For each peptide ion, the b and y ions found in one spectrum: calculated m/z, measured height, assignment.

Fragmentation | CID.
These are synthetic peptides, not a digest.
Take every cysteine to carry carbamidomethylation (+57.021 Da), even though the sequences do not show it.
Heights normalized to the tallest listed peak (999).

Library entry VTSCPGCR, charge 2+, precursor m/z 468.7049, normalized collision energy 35
175.119=40 y(1)
201.123=510 b(2)
288.155=51 b(3)
325.131=76 y(5)^2+
335.150=40 y(2)
368.647=759 y(6)^2+
392.171=652 y(3)
419.171=393 y(7)^2+
448.186=999 b(4)
489.224=979 y(4)
545.239=253 b(5)
649.254=205 y(5)
736.286=878 y(6)
762.291=47 b(7)
837.334=63 y(7)

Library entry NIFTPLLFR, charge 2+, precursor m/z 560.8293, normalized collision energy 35
175.119=27 y(1)
228.134=284 b(2)
322.187=115 y(2)
323.208=8 y(5)^2+
375.203=523 b(3)
435.271=47 y(3)
447.266=69 y(7)^2+
476.250=709 b(4)
503.808=76 y(8)^2+
548.355=21 y(4)
573.303=8 b(5)
645.408=980 y(5)
686.387=28 b(6)
746.456=986 y(6)
799.471=75 b(7)
893.524=999 y(7)
946.540=36 b(8)
1006.608=5 y(8)

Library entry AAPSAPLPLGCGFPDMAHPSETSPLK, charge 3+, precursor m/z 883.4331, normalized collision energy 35
260.197=1 y(2)
273.168=1 y(5)^2+
327.166=7 b(4)
357.250=3 y(3)
381.206=7 y(7)^2+
398.203=45 b(5)
444.282=4 y(4)
495.256=4 b(6)
498.261=4 y(9)^2+
545.329=7 y(5)
599.300=12 y(11)^2+
608.340=23 b(7)
674.372=5 y(6)
705.340=18 y(13)^2+
705.393=18 b(8)
761.404=9 y(7)
778.874=6 y(14)^2+
807.385=15 y(15)^2+
818.477=14 b(9)
858.457=31 y(8)
887.400=4 y(16)^2+
915.911=32 y(17)^2+
944.448=7 b(19)^2+
972.453=7 y(18)^2+
995.516=8 y(9)
1020.979=233 y(19)^2+
1035.529=6 b(11)
1052.485=7 b(21)^2+
1066.553=8 y(10)
1077.522=23 y(20)^2+
1092.551=4 b(12)
1103.009=5 b(22)^2+
1126.048=999 y(21)^2+
1146.525=2 b(23)^2+
1161.567=53 y(22)^2+
1197.593=7 y(11)
1205.083=38 y(23)^2+
1239.619=8 b(13)
1251.593=10 b(25)^2+
1253.609=42 y(24)^2+
1312.620=1 y(12)
1336.672=1 b(14)
1409.673=10 y(13)
1451.699=1 b(15)
1556.741=1 y(14)
1582.739=1 b(16)
1613.763=1 y(15)
1653.776=1 b(17)
1773.793=1 y(16)
1830.815=1 y(17)

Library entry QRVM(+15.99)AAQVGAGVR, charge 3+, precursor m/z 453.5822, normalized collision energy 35
137.597=1 y(2)^2+
143.087=3 b(2)^2+
166.108=63 y(3)^2+
175.119=47 y(1)
230.137=8 y(5)^2+
266.139=17 b(4)^2+
274.187=38 y(2)
279.672=139 y(6)^2+
285.167=22 b(2)
301.658=81 b(5)^2+
331.209=209 y(3)
337.176=415 b(6)^2+
343.701=88 y(7)^2+
379.219=40 y(8)^2+
384.235=18 b(3)
401.205=999 b(7)^2+
402.246=222 y(4)
459.267=813 y(5)
479.250=299 b(9)^2+
488.256=15 y(10)^2+
514.769=331 b(10)^2+
531.271=35 b(4)
537.790=23 y(11)^2+
543.280=69 b(11)^2+
558.336=446 y(6)
592.814=65 b(12)^2+
602.308=43 b(5)
615.840=22 y(12)^2+
673.345=119 b(6)
686.394=309 y(7)
757.432=10 y(8)
801.404=151 b(7)
828.469=4 y(9)
900.472=3 b(8)

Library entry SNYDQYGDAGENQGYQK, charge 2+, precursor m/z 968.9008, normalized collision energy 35
275.171=8 y(2)
365.146=34 b(3)
438.235=38 y(3)
462.215=14 y(8)^2+
480.173=56 b(4)
495.256=181 y(4)
555.247=9 y(10)^2+
583.757=3 y(11)^2+
608.231=102 b(5)
623.315=89 y(5)
665.289=14 y(12)^2+
729.318=53 y(13)^2+
737.358=375 y(6)
771.294=236 b(6)
786.832=51 y(14)^2+
828.316=38 b(7)
866.400=99 y(7)
868.363=254 y(15)^2+
923.422=678 y(8)
925.385=88 y(16)^2+
943.343=234 b(8)
994.459=460 y(9)
1014.380=171 b(9)
1071.401=36 b(10)
1109.486=202 y(10)
1166.507=999 y(11)
1200.444=117 b(11)
1314.487=51 b(12)
1329.571=479 y(12)
1442.546=105 b(13)
1457.629=117 y(13)
1499.567=28 b(14)
1572.656=130 y(14)
1662.630=64 b(15)
1735.719=11 y(15)
1790.689=60 b(16)

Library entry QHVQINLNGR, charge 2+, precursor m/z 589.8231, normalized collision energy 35
175.119=17 y(1)
232.140=46 y(2)
266.125=55 b(2)
287.159=22 y(5)^2+
346.183=128 y(3)
360.693=38 b(6)^2+
365.193=105 b(3)
417.235=50 b(7)^2+
457.264=117 y(8)^2+
459.267=173 y(4)
474.257=94 b(8)^2+
493.252=33 b(4)
525.794=236 y(9)^2+
573.310=999 y(5)
606.336=66 b(5)
686.394=303 y(6)
720.379=29 b(6)
814.453=466 y(7)
833.463=47 b(7)
913.521=420 y(8)
947.506=11 b(8)
1004.527=37 b(9)
1050.580=65 y(9)

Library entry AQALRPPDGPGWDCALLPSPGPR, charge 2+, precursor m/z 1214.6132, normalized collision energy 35
384.224=5 b(4)
426.246=9 y(4)
513.278=7 y(5)
540.325=75 b(5)
591.800=1 y(11)^2+
610.331=33 y(6)
637.378=6 b(6)
681.333=2 b(13)^2+
713.351=1 y(13)^2+
723.415=22 y(7)
734.431=7 b(7)
761.349=4 b(14)^2+
790.388=4 y(15)^2+
796.867=6 b(15)^2+
836.499=20 y(8)
849.458=999 b(8)
853.409=5 b(16)^2+
896.428=2 y(17)^2+
906.479=23 b(9)
907.536=26 y(9)
944.954=31 y(18)^2+
958.478=8 b(18)^2+
1001.994=20 b(19)^2+
1003.532=7 b(10)
1023.005=12 y(19)^2+
1050.520=27 b(20)^2+
1060.553=7 b(11)
1067.567=296 y(10)
1079.547=20 y(20)^2+
1115.065=10 y(21)^2+
1127.557=9 b(22)^2+
1179.095=15 y(22)^2+
1182.594=91 y(11)
1361.660=192 b(13)
1368.673=7 y(12)
1425.694=49 y(13)
1521.690=3 b(14)
1522.747=26 y(14)
1579.769=806 y(15)
1592.727=4 b(15)
1694.796=12 y(16)
1705.812=9 b(16)
1791.848=17 y(17)
1818.896=36 b(17)
1888.901=43 y(18)
1915.948=2 b(18)

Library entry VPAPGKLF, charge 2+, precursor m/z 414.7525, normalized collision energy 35
166.086=19 y(1)
197.128=109 b(2)
268.166=89 b(3)
279.170=17 y(2)
281.173=65 y(5)^2+
316.692=85 y(6)^2+
332.213=7 b(7)^2+
365.218=999 b(4)
407.265=2 y(3)
422.240=1 b(5)
464.287=19 y(4)
550.335=18 b(6)
561.340=375 y(5)
632.377=218 y(6)
663.419=15 b(7)
729.429=45 y(7)

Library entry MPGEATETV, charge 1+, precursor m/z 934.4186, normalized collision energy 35
286.122=13 b(3)
348.177=8 y(3)
415.165=205 b(4)
449.224=22 y(4)
486.202=301 b(5)
520.261=21 y(5)
587.249=216 b(6)
649.304=25 y(6)
706.325=94 y(7)
716.292=999 b(7)
803.378=472 y(8)
817.340=567 b(8)

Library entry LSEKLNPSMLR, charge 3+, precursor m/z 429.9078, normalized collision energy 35
144.605=2 y(2)^2+
175.119=45 y(1)
201.123=125 b(2)
210.125=4 y(3)^2+
286.176=11 b(5)^2+
288.203=64 y(2)
302.168=353 y(5)^2+
330.166=27 b(3)
343.198=63 b(6)^2+
359.189=12 y(6)^2+
391.724=302 b(7)^2+
415.731=42 y(7)^2+
419.243=205 y(3)
458.261=279 b(4)
479.779=51 y(8)^2+
500.760=15 b(9)^2+
506.276=92 y(4)
544.300=764 y(9)^2+
557.302=29 b(10)^2+
571.345=28 b(5)
587.816=999 y(10)^2+
603.328=150 y(5)
685.388=143 b(6)
717.371=7 y(6)
830.455=10 y(7)
869.473=6 b(8)
1000.513=2 b(9)

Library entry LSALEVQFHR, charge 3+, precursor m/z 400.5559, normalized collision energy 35
156.593=5 y(2)^2+
175.119=30 y(1)
201.123=176 b(2)
230.127=5 y(3)^2+
272.160=17 b(3)
294.156=17 y(4)^2+
312.178=26 y(2)
343.690=74 y(5)^2+
385.245=16 b(4)
408.212=55 y(6)^2+
459.246=59 y(3)
464.754=138 y(7)^2+
500.272=986 y(8)^2+
513.274=6 b(9)^2+
514.287=19 b(5)
543.788=999 y(9)^2+
587.305=30 y(4)
613.356=8 b(6)
686.373=39 y(5)
741.414=3 b(7)
815.416=13 y(6)
888.483=1 b(8)
928.500=1 y(7)

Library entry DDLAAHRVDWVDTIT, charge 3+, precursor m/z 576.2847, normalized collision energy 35
231.061=1 b(2)
233.150=2 y(2)
312.143=1 b(6)^2+
334.197=2 y(3)
344.145=4 b(3)
390.193=2 b(7)^2+
415.182=3 b(4)
439.728=5 b(8)^2+
449.224=2 y(4)
486.219=2 b(5)
497.241=31 b(9)^2+
548.293=3 y(5)
552.788=3 y(9)^2+
590.281=2 b(10)^2+
621.317=1 y(10)^2+
623.278=2 b(6)
639.815=10 b(11)^2+
656.836=1 y(11)^2+
692.354=1 y(12)^2+
697.328=45 b(12)^2+
734.372=1 y(6)
747.852=104 b(13)^2+
779.379=1 b(7)
804.394=999 b(14)^2+
849.399=1 y(7)
878.448=1 b(8)
948.467=1 y(8)
993.475=3 b(9)
1393.650=1 b(12)

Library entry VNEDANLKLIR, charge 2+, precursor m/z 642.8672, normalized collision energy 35
214.119=119 b(2)
288.203=185 y(2)
343.161=84 b(3)
378.758=14 y(6)^2+
401.287=551 y(3)
414.277=185 y(7)^2+
458.188=153 b(4)
471.790=231 y(8)^2+
499.269=7 b(9)^2+
529.225=410 b(5)
529.382=410 y(4)
536.311=592 y(9)^2+
593.333=999 y(10)^2+
756.352=458 b(7)
756.509=458 y(6)
827.546=564 y(7)
884.447=35 b(8)
942.573=514 y(8)
997.531=144 b(9)
1071.616=418 y(9)
1110.615=217 b(10)
1185.659=36 y(10)

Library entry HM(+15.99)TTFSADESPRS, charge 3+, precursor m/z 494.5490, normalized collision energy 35
143.054=2 b(2)^2+
180.106=15 y(3)^2+
223.622=13 y(4)^2+
244.102=13 b(4)^2+
262.151=32 y(2)
285.102=8 b(2)
288.143=37 y(5)^2+
317.636=37 b(5)^2+
345.656=298 y(6)^2+
359.204=626 y(3)
361.152=257 b(6)^2+
381.175=170 y(7)^2+
386.149=26 b(3)
396.671=249 b(7)^2+
424.691=208 y(8)^2+
446.236=999 y(4)
454.184=394 b(8)^2+
487.197=59 b(4)
498.225=1 y(9)^2+
518.706=741 b(9)^2+
548.749=19 y(10)^2+
562.222=386 b(10)^2+
575.278=436 y(5)
599.273=1 y(11)^2+
610.748=21 b(11)^2+
634.265=461 b(5)
688.799=132 b(12)^2+
690.305=602 y(6)
721.297=348 b(6)
761.342=72 y(7)
792.334=336 b(7)
848.374=30 y(8)
907.361=109 b(8)
995.443=1 y(9)
1036.404=11 b(9)
1123.436=3 b(10)